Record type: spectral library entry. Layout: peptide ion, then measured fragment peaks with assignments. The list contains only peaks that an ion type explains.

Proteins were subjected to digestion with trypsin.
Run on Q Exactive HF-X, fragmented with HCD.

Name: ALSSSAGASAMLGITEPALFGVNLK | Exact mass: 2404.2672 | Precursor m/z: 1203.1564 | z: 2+
Product m/z | RA | annotation
--- | --- | ---
1358.784 | 100.00 | y_13
958.586 | 91.50 | y_9
1188.674 | 76.56 | y_11
530.336 | 43.77 | y_5
1471.865 | 40.70 | y_14
677.406 | 35.42 | y_6
1602.918 | 33.30 | y_15
374.244 | 27.78 | y_3
1087.625 | 26.88 | y_10
1760.990 | 25.78 | y_17
1301.760 | 23.93 | y_12
785.387 | 21.79 | b_10-H2O
714.352 | 17.33 | b_9-H2O
916.432 | 16.98 | b_11-H2O
1673.950 | 16.93 | y_16
934.437 | 16.86 | b_11
790.495 | 14.88 | y_7
120.082 | 13.37 | immonium F
645.333 | 12.87 | b_8
803.402 | 12.76 | b_10
1047.520 | 11.85 | b_12
1104.554 | 11.82 | b_13
627.325 | 11.79 | b_8-H2O
1889.064 | 10.25 | y_19
732.352 | 8.69 | b_9
1217.625 | 8.31 | b_14
200.142 | 8.16 | int(NL-CO)
185.131 | 7.76 | b_2
228.137 | 7.54 | int(NL)
1029.507 | 7.53 | b_12-H2O
129.104 | 7.10 | y_1-H2O
147.115 | 7.08 | y_1
499.255 | 7.07 | b_6-H2O
574.291 | 6.98 | b_7
1086.531 | 6.81 | b_13-H2O
556.275 | 6.76 | b_7-H2O
473.314 | 6.34 | y_4
287.140 | 6.32 | int(SAGA)
216.101 | 5.86 | int(SAG)
428.219 | 5.60 | b_5-H2O
517.269 | 5.13 | b_6
260.201 | 5.06 | y_2
Confidence in the match: very strong, 99%

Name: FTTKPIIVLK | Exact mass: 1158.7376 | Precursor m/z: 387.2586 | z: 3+
Product m/z | RA | annotation
--- | --- | ---
120.082 | 100.00 | immonium F
129.104 | 64.64 | y_1-H2O
260.200 | 61.55 | y_2
147.115 | 41.23 | y_1
682.494 | 33.58 | y_6
130.088 | 19.37 | y_1-NH3
221.132 | 11.77 | a_2
359.269 | 11.10 | y_3
242.189 | 9.61 | y_2-H2O
506.846 | 7.48 | y_9 2+
472.355 | 5.51 | y_4
Confidence in the match: very strong, 99%

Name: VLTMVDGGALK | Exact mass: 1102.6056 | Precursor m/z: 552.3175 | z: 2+
Product m/z | RA | annotation
--- | --- | ---
437.239 | 100.00 | y_9-H2O 2+
185.167 | 63.86 | a_2
891.470 | 53.43 | y_9
213.162 | 28.86 | b_2
659.380 | 28.77 | y_7
790.421 | 18.54 | y_8
560.311 | 17.33 | y_6
129.104 | 17.23 | y_1-H2O
445.283 | 16.90 | y_5
147.115 | 16.22 | y_1
130.088 | 9.36 | y_1-NH3
314.212 | 8.04 | b_3
493.774 | 6.71 | y_10-H2O 2+
1004.549 | 5.65 | y_10
296.200 | 5.44 | b_3-H2O
543.307 | 4.80 | p-H2O 2+
104.054 | 4.43 | immonium M
Confidence in the match: very strong, 99%

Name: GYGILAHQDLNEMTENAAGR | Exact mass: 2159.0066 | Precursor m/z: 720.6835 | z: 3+
Product m/z | RA | annotation
--- | --- | ---
718.357 | 100.00 | y_7
193.100 | 58.84 | a_2
617.308 | 45.53 | y_6
488.264 | 42.94 | y_5
849.397 | 42.76 | y_8
136.077 | 42.32 | immonium Y
278.117 | 28.28 | b_3
656.335 | 22.80 | b_12 2+
978.442 | 21.32 | y_9
221.095 | 19.59 | b_2
104.054 | 19.40 | immonium M
158.094 | 18.69 | y_1-NH3
1068.558 | 18.69 | b_10
363.207 | 17.64 | a_4
303.181 | 16.93 | y_3
374.219 | 16.48 | y_4
110.073 | 14.82 | immonium H
970.477 | 14.61 | y_18 2+
232.144 | 14.55 | y_2
628.313 | 14.41 | y_17 3+
955.477 | 14.31 | b_9
175.122 | 13.12 | y_1
961.463 | 12.95 | y_18-H2O 2+
1311.655 | 12.89 | b_12
793.360 | 11.84 | y_14 2+
391.201 | 11.23 | b_4
102.057 | 10.95 | immonium E
885.421 | 10.78 | y_16 2+
1182.601 | 10.34 | b_11
961.977 | 8.67 | y_18-NH3 2+
101.073 | 8.23 | immonium Q
Confidence in the match: very strong, 99%